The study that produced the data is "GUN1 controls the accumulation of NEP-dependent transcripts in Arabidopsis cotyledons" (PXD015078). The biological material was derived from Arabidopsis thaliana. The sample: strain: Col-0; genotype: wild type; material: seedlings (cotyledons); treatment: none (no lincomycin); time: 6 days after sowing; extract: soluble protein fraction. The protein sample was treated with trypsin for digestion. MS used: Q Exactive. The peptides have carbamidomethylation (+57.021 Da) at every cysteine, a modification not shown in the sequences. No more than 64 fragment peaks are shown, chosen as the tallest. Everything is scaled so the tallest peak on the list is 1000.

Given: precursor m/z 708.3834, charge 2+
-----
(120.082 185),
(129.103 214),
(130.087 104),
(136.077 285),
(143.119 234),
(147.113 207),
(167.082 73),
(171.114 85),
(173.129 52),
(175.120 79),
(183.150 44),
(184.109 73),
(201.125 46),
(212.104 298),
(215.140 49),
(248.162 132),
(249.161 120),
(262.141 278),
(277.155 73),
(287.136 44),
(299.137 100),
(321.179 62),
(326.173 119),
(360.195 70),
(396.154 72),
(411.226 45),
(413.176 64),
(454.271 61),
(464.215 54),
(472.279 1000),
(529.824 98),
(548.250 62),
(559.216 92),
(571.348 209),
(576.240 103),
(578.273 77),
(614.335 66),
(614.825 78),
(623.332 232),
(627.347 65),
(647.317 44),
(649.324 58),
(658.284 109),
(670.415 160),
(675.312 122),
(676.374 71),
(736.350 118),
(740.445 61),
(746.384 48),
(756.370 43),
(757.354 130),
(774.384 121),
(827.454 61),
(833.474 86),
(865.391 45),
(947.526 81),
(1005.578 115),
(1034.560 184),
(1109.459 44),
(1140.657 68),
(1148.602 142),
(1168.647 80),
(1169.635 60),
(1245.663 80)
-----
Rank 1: AVPNSNYVVPIDK
Est. probability: 99%
Next best: none found
Modified residues: none
Formula: C64H102N16O20
Monoisotopic mass: 1414.7456 Da
Mass error: +4.7 ppm
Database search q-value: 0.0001
Measured neutral mass: 1414.752 Da
Assigned peaks:
- 147.11: y1
- 262.14: y2
- 472.28: y4
- 571.35: y5
- 670.42: y6
- 833.47: y7
- 947.53: y8
- 1034.56: y9
- 1148.60: y10
- 1245.66: y11
- 623.33: y11++
- 171.11: b2
- 129.10: y1-H2O
- 130.09: y1-NH3
- 454.27: y4-H2O
- 143.12: a2
- 184.11: internal-PN-CO
- 212.10: internal-PN
- 299.14: internal-PNS
- 326.17: internal-PID
- 464.22: internal-SNYV
- 675.31: internal-PNSNYV
- 136.08: immonium Y